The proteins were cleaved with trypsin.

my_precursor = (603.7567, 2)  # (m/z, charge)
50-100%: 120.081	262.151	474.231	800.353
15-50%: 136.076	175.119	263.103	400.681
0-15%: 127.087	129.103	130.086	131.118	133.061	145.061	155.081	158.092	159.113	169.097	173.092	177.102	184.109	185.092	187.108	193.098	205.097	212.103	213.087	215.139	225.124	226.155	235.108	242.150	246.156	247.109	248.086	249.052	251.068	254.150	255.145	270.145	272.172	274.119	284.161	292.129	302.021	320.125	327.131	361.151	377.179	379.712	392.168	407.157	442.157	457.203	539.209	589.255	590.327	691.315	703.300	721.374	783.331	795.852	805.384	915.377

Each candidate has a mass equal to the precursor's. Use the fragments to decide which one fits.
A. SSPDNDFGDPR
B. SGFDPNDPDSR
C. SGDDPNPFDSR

B: SGFDPNDPDSR. Ion matches (b and y): 2 for A, 12 for B and 4 for C.

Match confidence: 99%
Assigned peaks:
175.119  y1
262.151  y2
377.179  y3
474.231  y4
589.255  y5
703.300  y6
800.353  y7
400.681  y7(2+)
915.377  y8
145.061  b2
292.129  b3
407.157  b4
158.092  y1-NH3
457.203  y4-NH3
783.331  y7-NH3
392.168  y7-NH3(2+)
274.119  b3-H2O
177.102  GF-CO internal
184.109  PN-CO internal
185.092  DP-CO internal
205.097  GF internal
212.103  PN internal
213.087  DP internal
235.108  FD-CO internal
263.103  FD internal
320.125  GFD internal
327.131  DPN internal
442.157  DPND internal
539.209  PNDPD internal
120.081  immonium F